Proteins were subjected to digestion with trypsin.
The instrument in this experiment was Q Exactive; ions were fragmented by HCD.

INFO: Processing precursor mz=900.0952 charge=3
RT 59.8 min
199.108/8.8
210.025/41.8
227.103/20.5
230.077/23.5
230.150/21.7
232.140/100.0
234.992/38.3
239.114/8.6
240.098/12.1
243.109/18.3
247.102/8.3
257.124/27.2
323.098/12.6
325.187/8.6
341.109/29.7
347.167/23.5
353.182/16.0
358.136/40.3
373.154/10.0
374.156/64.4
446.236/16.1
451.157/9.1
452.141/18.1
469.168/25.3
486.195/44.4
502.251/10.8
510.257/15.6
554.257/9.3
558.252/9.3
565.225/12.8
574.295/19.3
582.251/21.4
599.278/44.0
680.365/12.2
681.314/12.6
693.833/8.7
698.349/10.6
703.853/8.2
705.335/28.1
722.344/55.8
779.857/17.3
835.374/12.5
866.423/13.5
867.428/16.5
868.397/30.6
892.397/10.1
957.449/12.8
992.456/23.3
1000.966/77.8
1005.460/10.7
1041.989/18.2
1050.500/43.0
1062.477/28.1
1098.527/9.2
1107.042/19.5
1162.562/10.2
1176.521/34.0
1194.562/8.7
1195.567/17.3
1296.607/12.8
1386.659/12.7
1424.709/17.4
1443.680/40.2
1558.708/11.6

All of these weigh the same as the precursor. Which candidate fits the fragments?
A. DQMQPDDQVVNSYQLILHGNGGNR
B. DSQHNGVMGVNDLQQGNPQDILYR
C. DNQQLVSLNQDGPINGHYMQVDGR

Choice C, DNQQLVSLNQDGPINGHYMQVDGR. In terms of matched b and y ions, the counts are 2 for A, 0 for B and 24 for C.

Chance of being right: 99%
Peak identities: 230.077: b2, 232.140: y2, 243.109: internal NQ, 257.124: internal QQ, 325.187: internal PIN, 341.109: b3-NH3, 347.167: y3, 358.136: b3, 446.236: y4, 469.168: b4-NH3, 486.195: b4, 574.295: y5, 582.251: b5-NH3, 599.278: b5, 681.314: b6-NH3, 693.833: y12++, 698.349: b6, 705.335: y6, 722.344: y13++, 779.857: y14++, 835.374: y15-NH3++, 868.397: y7, 892.397: y16-NH3++, 957.449: y17++, 992.456: y18-NH3++, 1000.966: y18++, 1005.460: y8, 1041.989: y19-NH3++, 1050.500: y19++, 1062.477: y9, 1098.527: y20-NH3++, 1107.042: y20++, 1162.562: y21-NH3++, 1176.521: y10, 1386.659: y12, 1443.680: y13, 1558.708: y14